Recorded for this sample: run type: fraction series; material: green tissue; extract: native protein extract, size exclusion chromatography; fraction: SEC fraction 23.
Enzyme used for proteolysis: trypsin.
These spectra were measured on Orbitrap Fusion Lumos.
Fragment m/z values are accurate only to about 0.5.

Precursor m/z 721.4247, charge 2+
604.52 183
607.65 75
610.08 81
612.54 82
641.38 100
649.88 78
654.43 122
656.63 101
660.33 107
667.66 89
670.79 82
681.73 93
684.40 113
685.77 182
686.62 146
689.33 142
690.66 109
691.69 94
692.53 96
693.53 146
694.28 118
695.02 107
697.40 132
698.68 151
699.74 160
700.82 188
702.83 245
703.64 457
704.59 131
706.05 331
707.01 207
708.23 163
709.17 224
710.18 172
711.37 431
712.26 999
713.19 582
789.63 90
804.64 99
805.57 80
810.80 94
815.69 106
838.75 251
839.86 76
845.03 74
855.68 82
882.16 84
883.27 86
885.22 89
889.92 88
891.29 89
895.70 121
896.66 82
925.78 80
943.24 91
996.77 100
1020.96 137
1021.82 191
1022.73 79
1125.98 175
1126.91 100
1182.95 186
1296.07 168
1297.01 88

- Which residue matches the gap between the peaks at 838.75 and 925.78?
  Spacing 87.03 -> serine (S), residue mass 87.03.

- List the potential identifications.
  RVEINIISAEGLK
Confidence: 0.90

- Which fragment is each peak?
  y_6	604.52
b_5	612.54
precursor-18(2+)	712.26
b_7	838.75
b_7 13C	839.86
b_8	925.78
b_9	996.77
b_10	1125.98
b_10 13C	1126.91
b_11	1182.95
b_12	1296.07
b_12 13C	1297.01

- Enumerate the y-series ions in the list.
  y6.

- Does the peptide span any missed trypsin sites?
  1 in total, after R1.

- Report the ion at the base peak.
  Assignment for m/z 712.26: precursor-18(2+), i.e. the whole peptide after loss of water.